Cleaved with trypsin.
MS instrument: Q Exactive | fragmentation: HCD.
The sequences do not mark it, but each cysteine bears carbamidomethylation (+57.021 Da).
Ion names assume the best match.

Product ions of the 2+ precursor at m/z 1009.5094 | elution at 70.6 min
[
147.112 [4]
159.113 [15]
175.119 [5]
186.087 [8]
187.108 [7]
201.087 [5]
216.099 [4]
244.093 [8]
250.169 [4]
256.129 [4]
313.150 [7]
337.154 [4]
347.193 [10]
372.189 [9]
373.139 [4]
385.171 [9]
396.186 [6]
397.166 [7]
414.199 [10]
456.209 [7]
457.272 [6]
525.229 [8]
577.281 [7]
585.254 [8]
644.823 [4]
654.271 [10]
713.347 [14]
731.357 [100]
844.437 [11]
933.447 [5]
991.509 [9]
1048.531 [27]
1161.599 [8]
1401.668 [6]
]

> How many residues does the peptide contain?
19 residues in total.

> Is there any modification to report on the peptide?
Negative.

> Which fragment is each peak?
147.112 y1 +K, 347.193 y3 +AE, 577.281 y5 +TE, 731.357 y7 +PG, 844.437 y8 +L, 991.509 y9 +F, 1048.531 y10 +G, 187.108 b2 +SV, 372.189 b4 +QG, 713.347 y7-H2O, 159.113 a2, 186.087 internal-QG, 201.087 internal-EA, 216.099 internal-DQ-CO, 244.093 internal-DQ, 256.129 internal-PGT, 385.171 internal-PGTE, 414.199 internal-QGLD, 456.209 internal-PGTEA, 585.254 internal-PGTEAE

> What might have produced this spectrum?
SVQGLDQEIGFLPGTEAEK
Reliability: confident, 99%

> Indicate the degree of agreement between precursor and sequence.
m/z calculated: 1009.5075. Resulting error: +1.9 ppm.

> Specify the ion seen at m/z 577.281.
m/z 577.281 represents y5, namely the last 5 residues (TEAEK), charge 1+.